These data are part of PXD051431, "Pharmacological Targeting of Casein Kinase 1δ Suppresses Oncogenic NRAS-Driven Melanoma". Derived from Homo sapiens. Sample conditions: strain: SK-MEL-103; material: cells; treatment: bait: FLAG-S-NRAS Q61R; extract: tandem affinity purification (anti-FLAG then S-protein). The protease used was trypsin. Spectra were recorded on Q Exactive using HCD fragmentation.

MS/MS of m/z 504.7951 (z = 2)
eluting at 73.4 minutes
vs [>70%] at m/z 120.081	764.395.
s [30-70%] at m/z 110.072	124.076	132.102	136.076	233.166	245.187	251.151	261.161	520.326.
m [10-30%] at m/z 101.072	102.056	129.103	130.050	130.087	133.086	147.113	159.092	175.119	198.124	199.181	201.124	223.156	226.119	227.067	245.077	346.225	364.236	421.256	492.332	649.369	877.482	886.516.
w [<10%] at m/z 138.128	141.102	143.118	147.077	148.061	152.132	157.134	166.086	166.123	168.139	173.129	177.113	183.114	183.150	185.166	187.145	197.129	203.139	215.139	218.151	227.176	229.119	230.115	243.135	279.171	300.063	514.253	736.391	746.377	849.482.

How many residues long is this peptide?
Number of residues: 9.

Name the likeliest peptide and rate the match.
HLLGVEDLL 0.99

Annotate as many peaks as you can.
mz,ion
102.06,E immonium
110.07,H immonium
132.10,y1
223.16,a2
227.18,y2-18
245.19,y2
251.15,b2
346.23,b3-18
364.24,b3
421.26,b4
492.33,a5
520.33,b5
649.37,b6
764.40,b7
849.48,a8
877.48,b8

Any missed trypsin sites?
No missed cleavages.

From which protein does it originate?
Spectrin beta chain, non-erythrocytic 1 (SPTBN1, Q01082), residues 559 to 567.

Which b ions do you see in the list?
b2, b3, b4, b5, b6, b7 and b8.